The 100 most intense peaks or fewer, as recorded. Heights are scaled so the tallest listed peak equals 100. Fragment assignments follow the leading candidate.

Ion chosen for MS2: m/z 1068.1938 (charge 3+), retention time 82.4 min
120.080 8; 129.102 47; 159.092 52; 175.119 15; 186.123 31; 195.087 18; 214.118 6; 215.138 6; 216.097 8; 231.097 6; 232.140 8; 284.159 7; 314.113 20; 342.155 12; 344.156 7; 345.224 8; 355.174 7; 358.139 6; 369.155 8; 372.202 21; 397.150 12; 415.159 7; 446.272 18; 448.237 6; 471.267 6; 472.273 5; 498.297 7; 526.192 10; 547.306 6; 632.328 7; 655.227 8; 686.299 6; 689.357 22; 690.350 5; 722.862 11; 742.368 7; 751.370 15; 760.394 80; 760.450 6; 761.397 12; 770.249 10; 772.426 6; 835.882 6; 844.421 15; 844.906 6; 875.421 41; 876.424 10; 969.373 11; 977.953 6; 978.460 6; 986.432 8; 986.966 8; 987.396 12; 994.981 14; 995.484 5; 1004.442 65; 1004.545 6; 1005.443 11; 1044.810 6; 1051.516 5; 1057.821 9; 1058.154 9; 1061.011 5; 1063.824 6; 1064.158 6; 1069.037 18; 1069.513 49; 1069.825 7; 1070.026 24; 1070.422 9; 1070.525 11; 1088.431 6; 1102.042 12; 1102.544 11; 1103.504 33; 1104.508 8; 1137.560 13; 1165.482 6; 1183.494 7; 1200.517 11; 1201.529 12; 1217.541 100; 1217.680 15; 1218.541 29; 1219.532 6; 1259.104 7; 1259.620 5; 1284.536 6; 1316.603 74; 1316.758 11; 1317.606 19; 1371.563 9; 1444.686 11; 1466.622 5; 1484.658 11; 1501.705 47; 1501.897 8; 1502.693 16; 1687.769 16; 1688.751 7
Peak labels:
y1 +R 175.119
y2 +G 232.140
y3 +L 345.224
y4 +T 446.272
y6 +GE 632.328
y7 +G 689.357
y8 +A 760.394
y9 +D 875.421
y14++ 722.862
y16++ +WG 844.421
y15-H2O++ 742.368
int WGK 372.202
int WGKV 471.267
Imm-F 120.080
Imm-W 159.092
y8 13C 761.397
y9 13C 876.424
Possible sequences: {"(ac)-HFTEEDKATITSLWGKVNVEDAGGETLGR": "90%"}
Theoretical neutral mass: 3201.5578 Da; Share of listed intensity explained: 23%; Precursor neutral mass: 3201.560 Da; Residues the ladder does not order: H1-L13, W14-G15, K16-E20, G24-E25

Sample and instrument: Species sampled: Homo sapiens. Sample details: clinical group: histologically normal; time: fetal; material: liver; extract: basic reversed-phase peptide fractionation; method: basic reversed-phase fractionation, LTQ Orbitrap Elite; fraction: 34. Fragmentation: HCD.